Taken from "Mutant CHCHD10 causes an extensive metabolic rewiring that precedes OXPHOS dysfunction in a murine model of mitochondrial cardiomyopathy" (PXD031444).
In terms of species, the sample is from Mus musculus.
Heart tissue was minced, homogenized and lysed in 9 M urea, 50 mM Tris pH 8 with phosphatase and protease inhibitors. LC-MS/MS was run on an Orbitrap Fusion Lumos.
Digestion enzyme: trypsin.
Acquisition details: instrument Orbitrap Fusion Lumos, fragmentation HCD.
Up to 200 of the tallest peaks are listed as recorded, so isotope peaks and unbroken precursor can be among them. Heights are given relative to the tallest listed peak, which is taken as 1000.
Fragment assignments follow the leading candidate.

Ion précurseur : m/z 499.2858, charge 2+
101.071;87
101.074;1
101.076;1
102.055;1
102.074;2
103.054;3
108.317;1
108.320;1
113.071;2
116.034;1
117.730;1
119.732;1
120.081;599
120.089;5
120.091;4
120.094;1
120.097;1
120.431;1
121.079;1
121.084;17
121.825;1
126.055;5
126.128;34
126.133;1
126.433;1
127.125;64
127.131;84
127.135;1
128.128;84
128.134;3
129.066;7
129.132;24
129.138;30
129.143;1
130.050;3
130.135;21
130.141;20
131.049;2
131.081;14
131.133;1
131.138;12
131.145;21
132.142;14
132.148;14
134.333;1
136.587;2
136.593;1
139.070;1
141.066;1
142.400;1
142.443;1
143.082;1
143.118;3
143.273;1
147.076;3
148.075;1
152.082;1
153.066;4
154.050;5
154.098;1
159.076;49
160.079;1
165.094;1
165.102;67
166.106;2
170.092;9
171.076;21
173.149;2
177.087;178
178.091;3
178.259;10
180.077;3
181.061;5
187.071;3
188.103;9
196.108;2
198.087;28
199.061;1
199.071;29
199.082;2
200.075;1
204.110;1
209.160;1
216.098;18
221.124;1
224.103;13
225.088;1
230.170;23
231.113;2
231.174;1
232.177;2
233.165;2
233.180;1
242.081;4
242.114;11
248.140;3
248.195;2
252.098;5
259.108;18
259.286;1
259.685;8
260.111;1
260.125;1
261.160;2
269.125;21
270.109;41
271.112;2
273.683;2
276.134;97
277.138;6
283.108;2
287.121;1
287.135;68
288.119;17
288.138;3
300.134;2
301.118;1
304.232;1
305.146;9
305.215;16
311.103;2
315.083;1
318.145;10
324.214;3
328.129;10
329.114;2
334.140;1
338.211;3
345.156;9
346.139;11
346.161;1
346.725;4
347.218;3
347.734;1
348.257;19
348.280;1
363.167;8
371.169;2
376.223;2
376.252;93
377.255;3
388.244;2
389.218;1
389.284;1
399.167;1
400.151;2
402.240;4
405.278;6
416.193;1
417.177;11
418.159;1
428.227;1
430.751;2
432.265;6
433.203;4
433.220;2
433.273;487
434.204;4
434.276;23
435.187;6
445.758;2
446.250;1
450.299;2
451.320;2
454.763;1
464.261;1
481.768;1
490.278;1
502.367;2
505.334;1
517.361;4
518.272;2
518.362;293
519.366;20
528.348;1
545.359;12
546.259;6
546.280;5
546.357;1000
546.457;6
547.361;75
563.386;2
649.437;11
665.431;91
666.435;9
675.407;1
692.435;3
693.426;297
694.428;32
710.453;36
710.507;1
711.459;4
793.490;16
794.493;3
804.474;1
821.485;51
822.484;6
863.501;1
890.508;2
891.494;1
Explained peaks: 177.087 y(2) +SA, 305.146 y(3) +Q, 376.252 b(1) +[TMTpro]-A, 433.273 b(2) +G, 546.357 b(3) +I, 693.426 b(4) +F, 821.485 b(5) +Q, 159.076 y(2)-H2O, 287.135 y(3)-H2O, 288.119 y(3)-NH3, 434.204 y(4)-H2O, 435.187 y(4)-NH3, 528.348 b(3)-H2O, 890.508 b(6)-H2O, 891.494 b(6)-NH3, 348.257 a(1), 405.278 a(2), 518.362 a(3), 665.431 a(4), 793.490 a(5), 490.278 parent-H2O++, 188.103 internal QS-CO, 198.087 internal QS-H2O, 216.098 internal QS, 233.165 internal IF-CO, 248.140 internal FQ-CO, 261.160 internal IF, 276.134 internal FQ, 345.156 internal FQS-H2O, 363.167 internal FQS, 389.218 internal IFQ, 101.071 immonium Q, 120.081 immonium F, 305.215 cleaved tag, 126.128 reporter ion, 126.133 reporter ion, 127.125 reporter ion, 127.131 reporter ion, 127.135 reporter ion, 128.128 reporter ion, 128.134 reporter ion, 129.132 reporter ion, 129.138 reporter ion, 129.143 reporter ion, 130.135 reporter ion, 130.141 reporter ion, 131.133 reporter ion, 131.138 reporter ion, 131.145 reporter ion, 132.142 reporter ion, 132.148 reporter ion, 160.079 y(2)-H2O 13C, 178.091 y(2) 13C, 277.138 internal FQ 13C, 288.138 y(3)-H2O 13C, 346.161 internal FQS-H2O 13C, 377.255 b(1) 13C, 434.276 b(2) 13C, 519.366 a(3) 13C, 547.361 b(3) 13C, 666.435 a(4) 13C, 694.428 b(4) 13C, 794.493 a(5) 13C, 822.484 b(5) 13C
Call: [TMTpro]-AGIFQSA
Est. probability: 0.95
Elemental formula: C39[13C]7H73N9[15N]2O13
Monoisotopic mass: 996.5565 Da
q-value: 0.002
Protein's organism: Mus musculus
Cleavage: one end was not made by the enzyme
Residues whose order the peaks leave open: S6-A7